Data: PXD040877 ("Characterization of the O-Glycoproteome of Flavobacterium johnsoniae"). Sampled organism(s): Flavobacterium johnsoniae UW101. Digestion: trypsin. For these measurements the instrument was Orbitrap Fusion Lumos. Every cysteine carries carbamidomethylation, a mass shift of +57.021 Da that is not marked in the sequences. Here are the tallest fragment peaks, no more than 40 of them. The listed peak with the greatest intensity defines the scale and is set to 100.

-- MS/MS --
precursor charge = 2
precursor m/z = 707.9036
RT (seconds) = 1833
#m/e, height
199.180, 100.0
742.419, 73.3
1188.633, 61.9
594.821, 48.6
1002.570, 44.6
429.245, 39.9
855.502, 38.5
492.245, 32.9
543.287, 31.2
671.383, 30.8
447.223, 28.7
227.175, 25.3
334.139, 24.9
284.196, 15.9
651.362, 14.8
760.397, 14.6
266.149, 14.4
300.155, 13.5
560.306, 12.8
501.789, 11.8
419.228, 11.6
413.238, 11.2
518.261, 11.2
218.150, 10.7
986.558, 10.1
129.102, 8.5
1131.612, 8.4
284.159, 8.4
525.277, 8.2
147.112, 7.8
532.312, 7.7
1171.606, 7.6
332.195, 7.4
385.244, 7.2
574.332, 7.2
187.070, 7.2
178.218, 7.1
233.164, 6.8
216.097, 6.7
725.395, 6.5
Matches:
* LIGEFIAKNPNAK (confidence 0.99)
Modifications: none; Elemental formula: C65H107N17O18; Precursor mass error: -3.8 ppm; Intensity explained: 85%; Cleavages seen: 12 of 12; Source protein: 4Fe-4S ferredoxin, iron-sulfur binding domain protein (Fjoh_1635, A5FJF2); Position in protein: 197-209; Taxon: Flavobacterium johnsoniae
Labelled peaks:
  147.112 y1
  218.150 y2
  332.195 y3
  429.245 y4
  543.287 y5
  671.383 y6
  742.419 y7
  855.502 y8
  1002.570 y9
  501.789 y9²⁺
  1131.612 y10
  1188.633 y11
  594.821 y11²⁺
  651.362 y12²⁺
  227.175 b2
  284.196 b3
  413.238 b4
  560.306 b5
  986.558 b9
  129.102 y1-H2O
  725.395 y7-NH3
  1171.606 y11-NH3
  199.180 a2
  385.244 a4
  532.312 a5
  187.070 internal-GE
  300.155 internal-IGE
  334.139 internal-GEF
  447.223 internal-IGEF